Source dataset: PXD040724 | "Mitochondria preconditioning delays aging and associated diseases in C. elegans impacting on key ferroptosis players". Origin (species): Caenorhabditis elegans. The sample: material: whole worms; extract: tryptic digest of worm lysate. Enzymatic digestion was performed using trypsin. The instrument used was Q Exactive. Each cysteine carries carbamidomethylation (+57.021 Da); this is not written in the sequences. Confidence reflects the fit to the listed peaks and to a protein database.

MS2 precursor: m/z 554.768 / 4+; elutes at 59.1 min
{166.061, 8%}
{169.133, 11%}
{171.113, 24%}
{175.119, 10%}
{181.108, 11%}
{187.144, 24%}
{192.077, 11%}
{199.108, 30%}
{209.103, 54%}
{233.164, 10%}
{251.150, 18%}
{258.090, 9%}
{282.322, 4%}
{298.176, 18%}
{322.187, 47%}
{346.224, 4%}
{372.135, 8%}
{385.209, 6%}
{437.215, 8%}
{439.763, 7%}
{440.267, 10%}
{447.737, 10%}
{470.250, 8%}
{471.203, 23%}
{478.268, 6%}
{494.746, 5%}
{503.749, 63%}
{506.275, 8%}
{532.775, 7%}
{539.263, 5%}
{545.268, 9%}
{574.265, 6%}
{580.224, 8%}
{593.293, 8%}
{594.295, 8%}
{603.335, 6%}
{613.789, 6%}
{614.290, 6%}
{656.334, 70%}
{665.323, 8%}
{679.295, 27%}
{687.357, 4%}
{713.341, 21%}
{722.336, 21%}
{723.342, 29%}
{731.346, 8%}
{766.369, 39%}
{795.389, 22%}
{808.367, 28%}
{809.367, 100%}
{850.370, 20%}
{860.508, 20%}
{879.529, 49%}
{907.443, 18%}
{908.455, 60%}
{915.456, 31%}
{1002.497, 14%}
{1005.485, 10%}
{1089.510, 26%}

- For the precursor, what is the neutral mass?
  Multiplying (m/z − 1.00728) by 4 gives a neutral mass of 2215.043 Da.

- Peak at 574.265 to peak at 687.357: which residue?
  Between the peaks lies a gap of 113.092, matching leucine or isoleucine (L/I), for which the residue mass is 113.084.

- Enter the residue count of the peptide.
  Number of residues: 19.

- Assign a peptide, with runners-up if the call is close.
  AHPCNVIPTHSSPMLHDFR (0.99)

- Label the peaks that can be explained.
  m/z 175.12: y1
m/z 322.19: y2
m/z 437.22: y3
m/z 574.27: y4
m/z 687.36: y5
m/z 915.46: y7
m/z 1002.50: y8
m/z 1089.51: y9
m/z 545.27: y9 2+
m/z 613.79: y10 2+
m/z 209.10: b2
m/z 580.22: b5
m/z 679.30: b6
m/z 181.11: a2
m/z 372.14: internal PCN
m/z 471.20: internal PCNV
m/z 614.29: y10 2+ M+1

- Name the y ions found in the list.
  y1, y2, y3, y4, y5, y7, y8, y9 and y10.